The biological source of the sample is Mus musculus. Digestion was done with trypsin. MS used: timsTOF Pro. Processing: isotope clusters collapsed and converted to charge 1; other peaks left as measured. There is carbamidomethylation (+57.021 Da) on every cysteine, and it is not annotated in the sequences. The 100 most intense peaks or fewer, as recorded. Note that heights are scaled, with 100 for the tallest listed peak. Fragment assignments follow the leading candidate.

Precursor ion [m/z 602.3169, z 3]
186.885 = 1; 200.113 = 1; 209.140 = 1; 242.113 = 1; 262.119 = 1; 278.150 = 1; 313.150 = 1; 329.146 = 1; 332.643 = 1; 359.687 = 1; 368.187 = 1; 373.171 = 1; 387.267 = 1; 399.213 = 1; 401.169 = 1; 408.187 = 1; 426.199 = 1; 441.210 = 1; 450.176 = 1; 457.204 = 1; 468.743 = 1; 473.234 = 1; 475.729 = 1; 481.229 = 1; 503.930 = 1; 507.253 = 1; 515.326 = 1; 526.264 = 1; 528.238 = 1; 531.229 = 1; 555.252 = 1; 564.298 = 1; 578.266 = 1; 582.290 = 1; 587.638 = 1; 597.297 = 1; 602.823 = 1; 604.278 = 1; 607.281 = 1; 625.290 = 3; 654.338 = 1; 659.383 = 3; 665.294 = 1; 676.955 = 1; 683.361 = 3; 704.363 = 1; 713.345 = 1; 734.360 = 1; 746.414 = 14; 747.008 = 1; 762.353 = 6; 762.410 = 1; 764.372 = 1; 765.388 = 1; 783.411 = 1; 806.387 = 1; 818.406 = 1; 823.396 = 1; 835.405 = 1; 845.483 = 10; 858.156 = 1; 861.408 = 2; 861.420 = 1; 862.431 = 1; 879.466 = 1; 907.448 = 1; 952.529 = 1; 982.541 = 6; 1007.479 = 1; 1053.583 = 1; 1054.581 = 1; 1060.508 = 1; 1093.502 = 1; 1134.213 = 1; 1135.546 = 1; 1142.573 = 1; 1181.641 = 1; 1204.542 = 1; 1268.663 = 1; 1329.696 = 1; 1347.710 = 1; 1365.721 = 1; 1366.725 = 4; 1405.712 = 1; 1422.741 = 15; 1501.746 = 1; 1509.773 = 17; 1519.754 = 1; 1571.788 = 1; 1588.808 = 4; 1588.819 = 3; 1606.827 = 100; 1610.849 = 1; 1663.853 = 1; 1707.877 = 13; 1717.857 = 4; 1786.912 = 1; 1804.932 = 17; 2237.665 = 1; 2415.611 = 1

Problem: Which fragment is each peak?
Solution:
- 387.267: y3
- 515.326: y4
- 659.383: y6
- 746.414: y7
- 845.483: y8
- 982.541: y9
- 1053.583: y10
- 1181.641: y12
- 1268.663: y13
- 1365.721: y14
- 683.361: y14^2
- 1422.741: y15
- 1509.773: y16
- 503.930: y16^3
- 1606.827: y17
- 1707.877: y18
- 823.396: b10
- 1347.710: y14-H2O
- 1405.712: y15-NH3
- 1588.819: y17-H2O
- 278.150: b3-H2O
- 1804.932: prec
- 242.113: internal PSG
- 313.150: internal PSGA
- 329.146: internal SGPS
- 426.199: internal PSGPS
- 1054.581: y10 13C

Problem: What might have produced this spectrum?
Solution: {"PTPSGPSGAAHVSGSQIVR": "very high, 99%"}